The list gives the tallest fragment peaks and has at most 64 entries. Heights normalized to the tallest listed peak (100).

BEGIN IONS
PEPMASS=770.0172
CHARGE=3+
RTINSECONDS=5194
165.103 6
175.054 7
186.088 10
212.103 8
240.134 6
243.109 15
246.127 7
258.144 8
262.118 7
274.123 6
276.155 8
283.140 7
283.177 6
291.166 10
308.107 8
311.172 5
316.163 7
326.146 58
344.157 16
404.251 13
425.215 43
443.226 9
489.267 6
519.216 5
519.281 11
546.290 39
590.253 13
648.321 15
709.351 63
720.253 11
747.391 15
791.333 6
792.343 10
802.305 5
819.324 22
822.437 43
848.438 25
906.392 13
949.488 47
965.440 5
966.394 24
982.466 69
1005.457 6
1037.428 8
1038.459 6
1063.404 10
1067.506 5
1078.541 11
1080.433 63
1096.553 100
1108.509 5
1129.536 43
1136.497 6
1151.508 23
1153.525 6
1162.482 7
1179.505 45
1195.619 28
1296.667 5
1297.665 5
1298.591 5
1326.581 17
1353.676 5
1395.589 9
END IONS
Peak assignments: 276.155 y2 +EK, 489.267 y4 +NV, 546.290 y5 +G, 709.351 y6 +Y, 822.437 y7 +L, 982.466 y8 +C(+57.02), 1129.536 y9 +F, 1067.506 y17^2, 175.054 b1 +(+43.01)-M, 720.253 b5, 819.324 b6 +V, 966.394 b7 +F, 1080.433 b8 +N, 1179.505 b9 +V, 590.253 b9^2, 1326.581 b10 +F, 258.144 y2-H2O, 965.440 y8-NH3, 802.305 b6-NH3, 1063.404 b8-NH3, 1162.482 b9-NH3, 791.333 a6, 1151.508 a9, 246.127 internal C(+57.02)L-CO, 262.118 internal FN, 274.123 internal C(+57.02)L, 308.107 internal FC(+57.02)
Top hit: (+43.01)-MNC(+57.02)DRVFNVFC(+57.02)LYGNVEK
Confidence in the match: 0.99
Error: +2.7 ppm
Matched intensity: 50%
Protein match: Heterogeneous nuclear ribonucleoprotein L (HNRNPL, P14866)
Taxon: Homo sapiens
Precursor neutral mass: 2307.030 Da

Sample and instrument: Material from Homo sapiens was analysed. Conditions of this sample: strain: U2OS; treatment: untreated; time: 0 h; extract: His10-SUMO-2 conjugate purification (denaturing). The digestion used trypsin. Acquired with HCD fragmentation.